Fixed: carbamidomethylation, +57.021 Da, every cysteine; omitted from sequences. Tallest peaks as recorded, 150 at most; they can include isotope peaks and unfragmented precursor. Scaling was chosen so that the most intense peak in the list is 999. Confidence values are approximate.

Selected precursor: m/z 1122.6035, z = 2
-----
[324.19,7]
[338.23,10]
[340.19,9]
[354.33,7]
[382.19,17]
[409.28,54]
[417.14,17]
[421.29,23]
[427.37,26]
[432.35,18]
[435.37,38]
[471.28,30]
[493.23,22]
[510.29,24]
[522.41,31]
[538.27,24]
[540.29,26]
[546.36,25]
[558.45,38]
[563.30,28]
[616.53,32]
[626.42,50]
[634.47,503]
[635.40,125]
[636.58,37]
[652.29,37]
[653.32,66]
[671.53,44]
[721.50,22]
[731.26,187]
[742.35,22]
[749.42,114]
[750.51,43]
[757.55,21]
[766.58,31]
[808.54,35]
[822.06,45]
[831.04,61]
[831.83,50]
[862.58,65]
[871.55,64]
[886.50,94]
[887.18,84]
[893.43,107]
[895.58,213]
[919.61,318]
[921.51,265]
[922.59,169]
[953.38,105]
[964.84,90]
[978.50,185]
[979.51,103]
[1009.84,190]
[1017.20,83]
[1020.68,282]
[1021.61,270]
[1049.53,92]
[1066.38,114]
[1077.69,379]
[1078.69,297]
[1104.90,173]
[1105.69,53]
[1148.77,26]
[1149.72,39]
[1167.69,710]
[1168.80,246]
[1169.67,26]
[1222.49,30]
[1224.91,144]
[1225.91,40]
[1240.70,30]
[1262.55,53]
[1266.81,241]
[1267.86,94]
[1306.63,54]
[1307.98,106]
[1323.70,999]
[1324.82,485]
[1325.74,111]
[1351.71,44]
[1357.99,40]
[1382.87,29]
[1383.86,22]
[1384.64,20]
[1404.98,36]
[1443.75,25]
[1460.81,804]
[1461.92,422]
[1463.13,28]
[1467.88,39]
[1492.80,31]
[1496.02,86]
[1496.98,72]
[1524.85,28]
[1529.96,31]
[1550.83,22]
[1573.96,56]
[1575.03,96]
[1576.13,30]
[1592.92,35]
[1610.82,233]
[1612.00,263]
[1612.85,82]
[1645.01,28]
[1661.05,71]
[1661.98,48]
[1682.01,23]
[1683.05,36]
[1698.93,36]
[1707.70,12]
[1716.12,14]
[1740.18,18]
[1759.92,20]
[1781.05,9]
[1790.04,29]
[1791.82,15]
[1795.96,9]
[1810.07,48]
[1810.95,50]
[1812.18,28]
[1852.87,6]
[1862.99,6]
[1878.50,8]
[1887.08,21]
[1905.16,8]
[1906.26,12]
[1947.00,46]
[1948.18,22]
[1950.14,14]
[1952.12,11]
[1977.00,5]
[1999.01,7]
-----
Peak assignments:
- y(3) +HLR(+10.01), 435.37
- y(4) +Q, 563.30
- y(5) +A, 634.47
- y(6) +D, 749.42
- y(7) +L, 862.58
- y(8) +G, 919.61
- y(9) +T, 1020.68
- y(10) +F, 1167.69
- y(11) +V, 1266.81
- y(12) +G, 1323.70
- y(13) +H, 1460.81
- y(13)^2+, 731.26
- y(14) +I, 1573.96
- y(15) +S, 1661.05
- y(15)^2+, 831.04
- y(16) +E, 1790.04
- y(16)^2+, 895.58
- y(17)^2+ +D, 953.38
- y(18)^2+ +L, 1009.84
- y(19)^2+ +L, 1066.38
- b(6), 671.53
- b(8) +IH, 921.51
- b(9) +G, 978.50
- b(10) +V, 1077.69
- b(11) +F, 1224.91
- b(13) +TG, 1382.87
- b(14) +L, 1496.02
- b(15) +D, 1610.82
- b(16) +A, 1682.01
- b(17) +Q, 1810.07
- b(18) +H, 1947.00
- y(4)-17, 546.36
- y(10)-18, 1149.72
- y(13)-17, 1443.75
- y(16)-18^2+, 886.50
- y(17)-18, 1887.08
- b(7)-18, 766.58
- b(15)-18, 1592.92
- a(4), 427.37
- a(14), 1467.88
- y(5) iso1, 635.40
- y(6) iso1, 750.51
- b(8) iso1, 922.59
- b(9) iso1, 979.51
- b(10) iso1, 1078.69
- y(10) iso1, 1168.80
- b(11) iso1, 1225.91
- y(11) iso1, 1267.86
- y(12) iso1, 1324.82
- b(13) iso1, 1383.86
- y(13) iso1, 1461.92
- b(14) iso1, 1496.98
- b(15) iso1, 1612.00
- y(15) iso1, 1661.98
- b(17) iso1, 1810.95
- b(18) iso1, 1948.18
Potential peptides:
- ILLDESIHGVFTGLDAQHLR(+10.01), 99%
Molecular formula: C94[13C]6H160N24[15N]4O30
Theoretical neutral mass: 2243.1938 Da
Mass error: -0.6 ppm
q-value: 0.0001
Source protein: ribonucleoside-diphosphate reductase (nrdF, A0A0H3K6R4)
Protein's organism: Staphylococcus aureus
Observed mass: 2243.192 Da

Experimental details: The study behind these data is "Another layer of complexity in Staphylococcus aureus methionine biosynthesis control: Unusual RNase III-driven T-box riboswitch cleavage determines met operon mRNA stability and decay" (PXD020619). The origin of the sample is Staphylococcus aureus subsp. aureus str. Newman. Sample details: strain: Newman; material: cells; medium: chemically defined medium without methionine; treatment: methionine addition after methionine deprivation; dose: 10 mM methionine. Cleaved with trypsin. Fragment masses are of low resolution, good to about 0.5 m/z.